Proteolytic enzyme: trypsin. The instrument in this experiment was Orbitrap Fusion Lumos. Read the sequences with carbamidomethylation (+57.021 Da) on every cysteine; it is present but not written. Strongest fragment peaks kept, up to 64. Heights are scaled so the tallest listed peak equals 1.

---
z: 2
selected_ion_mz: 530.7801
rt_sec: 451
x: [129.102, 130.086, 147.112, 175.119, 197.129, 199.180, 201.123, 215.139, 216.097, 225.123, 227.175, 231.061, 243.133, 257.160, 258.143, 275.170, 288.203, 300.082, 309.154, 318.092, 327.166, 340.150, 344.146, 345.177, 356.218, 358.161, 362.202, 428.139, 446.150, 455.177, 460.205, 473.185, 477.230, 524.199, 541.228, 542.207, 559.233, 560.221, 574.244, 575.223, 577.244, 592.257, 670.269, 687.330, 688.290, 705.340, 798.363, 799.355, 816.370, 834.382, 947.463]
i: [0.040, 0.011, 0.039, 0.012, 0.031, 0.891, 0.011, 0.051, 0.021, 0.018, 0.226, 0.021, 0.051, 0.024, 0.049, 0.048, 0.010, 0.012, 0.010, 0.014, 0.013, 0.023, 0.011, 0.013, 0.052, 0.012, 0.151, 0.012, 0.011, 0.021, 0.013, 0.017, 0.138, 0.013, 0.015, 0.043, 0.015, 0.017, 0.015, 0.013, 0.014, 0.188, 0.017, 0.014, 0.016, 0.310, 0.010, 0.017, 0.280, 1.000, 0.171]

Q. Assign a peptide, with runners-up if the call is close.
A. LIELDDSQK
Probability correct: 99%
Close rivals: none found

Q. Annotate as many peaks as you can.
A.
129.102  y1-H2O
130.086  y1-NH3
147.112  y1
199.180  a2
215.139  internal IE-CO
216.097  internal SQ
225.123  internal IE-H2O
227.175  b2
231.061  internal DD
243.133  internal IE
257.160  y2-H2O
258.143  y2-NH3
275.170  y2
300.082  internal DDS-H2O
318.092  internal DDS
340.150  internal ELD-H2O
344.146  internal LDD
345.177  y3-NH3
356.218  b3
358.161  internal ELD
362.202  y3
446.150  internal DDSQ
460.205  y4-NH3
473.185  internal ELDD
477.230  y4
574.244  y5-H2O
575.223  y5-NH3
592.257  y5
687.330  y6-H2O
705.340  y6
816.370  y7-H2O
834.382  y7
947.463  y8